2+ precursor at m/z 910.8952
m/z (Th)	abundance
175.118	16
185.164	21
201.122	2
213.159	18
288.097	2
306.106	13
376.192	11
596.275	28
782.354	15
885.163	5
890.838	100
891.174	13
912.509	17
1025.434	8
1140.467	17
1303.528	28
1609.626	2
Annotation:
  175.12 y1 +R
  376.19 y3 +SN
  596.28 y5 +GY
  782.35 y6 +W
  1025.43 y8 +NE
  1140.47 y9 +D
  1303.53 y10 +Y
First choice: IMSWYDNEWGYSNR
ID confidence: almost certain
Modified residues: none
Formula: C82H109N21O25S
Error: +7.4 ppm
Explained intensity: 39%
Cleavages seen: 7 of 13
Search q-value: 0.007
Order not shown by the fragments: I1-W4, N7-E8, G10-Y11, S12-N13

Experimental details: Enzymatic digestion was performed using trypsin. The peptides were measured on Q Exactive.